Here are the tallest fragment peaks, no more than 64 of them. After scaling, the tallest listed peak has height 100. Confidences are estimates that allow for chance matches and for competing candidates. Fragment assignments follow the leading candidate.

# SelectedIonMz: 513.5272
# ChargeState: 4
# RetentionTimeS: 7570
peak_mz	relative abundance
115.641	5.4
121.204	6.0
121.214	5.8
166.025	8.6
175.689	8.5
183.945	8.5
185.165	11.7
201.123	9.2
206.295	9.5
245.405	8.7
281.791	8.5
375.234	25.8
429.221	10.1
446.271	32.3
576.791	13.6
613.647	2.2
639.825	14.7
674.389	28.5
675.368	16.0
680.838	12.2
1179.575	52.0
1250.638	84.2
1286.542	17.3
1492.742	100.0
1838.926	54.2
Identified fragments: y3 at 375.234 | y4 at 446.271 | y6 at 674.389 | y17 at 1838.926 | b11 at 1179.575 | b14 at 1492.742 | a2 at 185.165 | int. SL at 201.123
Leading candidate: VILQDFTGVPAVVDLASLR plus a calcium ion in place of two protons (+37.947 Da), site not determined
Estimated probability: 40%
Also possible: n/a
Neutral mass: 2050.080 Da

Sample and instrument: Species: Staphylococcus aureus. The sample was digested using trypsin. The instrument in this experiment was Orbitrap Fusion Lumos.